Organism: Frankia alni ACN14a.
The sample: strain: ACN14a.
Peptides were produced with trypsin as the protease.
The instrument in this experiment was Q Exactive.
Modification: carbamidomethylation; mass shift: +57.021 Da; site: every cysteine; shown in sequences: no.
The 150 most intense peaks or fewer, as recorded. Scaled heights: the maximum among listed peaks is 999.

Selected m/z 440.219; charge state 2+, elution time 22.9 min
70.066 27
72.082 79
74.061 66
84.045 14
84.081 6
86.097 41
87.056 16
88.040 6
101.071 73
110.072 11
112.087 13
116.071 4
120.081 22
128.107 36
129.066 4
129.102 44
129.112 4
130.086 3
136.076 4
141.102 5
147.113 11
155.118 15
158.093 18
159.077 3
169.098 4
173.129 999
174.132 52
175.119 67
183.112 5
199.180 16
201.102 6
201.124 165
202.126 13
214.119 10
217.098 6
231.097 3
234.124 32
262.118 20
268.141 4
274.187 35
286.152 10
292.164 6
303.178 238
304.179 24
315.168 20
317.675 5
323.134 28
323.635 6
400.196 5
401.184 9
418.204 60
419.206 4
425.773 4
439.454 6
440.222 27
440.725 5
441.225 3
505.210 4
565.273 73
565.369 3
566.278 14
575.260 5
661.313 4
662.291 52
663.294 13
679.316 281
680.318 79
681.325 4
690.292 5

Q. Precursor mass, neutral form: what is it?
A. Neutral mass: 878.423 Da; formula: (m/z − 1.00728) × 2.

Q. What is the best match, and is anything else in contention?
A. TVNFDGAR [99%]

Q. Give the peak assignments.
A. 72.08 = immonium V | 74.06 = a1 | 87.06 = immonium N | 88.04 = immonium D | 101.07 = GA-CO internal | 112.09 = immonium R-NH3 | 120.08 = immonium F | 129.07 = GA internal | 129.11 = immonium R | 158.09 = y1-NH3 | 173.13 = a2 | 174.13 = a2 isotope | 175.12 = y1 | 183.11 = b2-H2O | 201.12 = b2 | 202.13 = b2 isotope | 214.12 = VN internal | 234.12 = NF-CO internal | 262.12 = NF internal | 286.15 = y3-NH3 | 303.18 = y3 | 304.18 = y3 isotope | 315.17 = b3 | 400.20 = y4-H2O | 418.20 = y4 | 419.21 = y4 isotope | 440.22 = prec^2 | 440.73 = prec^2 isotope | 441.23 = prec^2 2nd isotope | 565.27 = y5 | 566.28 = y5 isotope | 662.29 = y6-NH3 | 663.29 = y6-NH3 isotope | 679.32 = y6 | 680.32 = y6 isotope | 681.33 = y6 2nd isotope